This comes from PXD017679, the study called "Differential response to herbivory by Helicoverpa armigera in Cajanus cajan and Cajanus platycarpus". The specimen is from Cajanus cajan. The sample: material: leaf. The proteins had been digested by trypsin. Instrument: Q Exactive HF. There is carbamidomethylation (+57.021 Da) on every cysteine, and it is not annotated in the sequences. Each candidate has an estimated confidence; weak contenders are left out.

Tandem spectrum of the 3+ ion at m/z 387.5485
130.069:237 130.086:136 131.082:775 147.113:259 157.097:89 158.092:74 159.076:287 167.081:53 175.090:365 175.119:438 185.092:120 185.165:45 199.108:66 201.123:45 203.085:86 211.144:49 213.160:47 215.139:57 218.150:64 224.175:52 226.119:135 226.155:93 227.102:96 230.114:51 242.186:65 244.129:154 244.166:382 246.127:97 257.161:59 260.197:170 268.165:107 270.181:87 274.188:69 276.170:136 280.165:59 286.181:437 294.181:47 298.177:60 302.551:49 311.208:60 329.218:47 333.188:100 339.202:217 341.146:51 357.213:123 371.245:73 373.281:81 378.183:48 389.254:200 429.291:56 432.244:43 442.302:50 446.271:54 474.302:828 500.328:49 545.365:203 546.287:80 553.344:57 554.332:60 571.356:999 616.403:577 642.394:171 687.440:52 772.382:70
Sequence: FKIPENSTPK [high, 90%]
Mods: none; Molecular formula: C53H85N13O16; Error: -0.0 ppm; Intensity explained: 15%; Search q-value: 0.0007; Protein match: Glutamate decarboxylase (KK1_027024, A0A151S8L9); Position in protein: 33-42
Peak assignments:
130.069 237 ?
130.086 136 y1-NH3
131.082 775 ?
147.113 259 y1
157.097 89 ?
158.092 74 ?
159.076 287 ?
167.081 53 ?
175.090 365 ?
175.119 438 ?
185.092 120 ?
185.165 45 ?
199.108 66 ?
201.123 45 ?
203.085 86 ?
211.144 49 ?
213.160 47 ?
215.139 57 ?
218.150 64 ?
224.175 52 ?
226.119 135 ?
226.155 93 y2-H2O
227.102 96 ?
230.114 51 ?
242.186 65 ?
244.129 154 ?
244.166 382 y2
246.127 97 ?
257.161 59 ?
260.197 170 ?
268.165 107 ?
270.181 87 ?
274.188 69 ?
276.170 136 b2
280.165 59 ?
286.181 437 ?
294.181 47 ?
298.177 60 ?
302.551 49 ?
311.208 60 ?
329.218 47 ?
333.188 100 ?
339.202 217 ?
341.146 51 ?
357.213 123 ?
371.245 73 b3-H2O
373.281 81 ?
378.183 48 y7-NH3 2+
389.254 200 b3
429.291 56 ?
432.244 43 y4
442.302 50 ?
446.271 54 ?
474.302 828 ?
500.328 49 ?
545.365 203 ?
546.287 80 y5
553.344 57 ?
554.332 60 ?
571.356 999 ?
616.403 577 ?
642.394 171 ?
687.440 52 ?
772.382 70 y7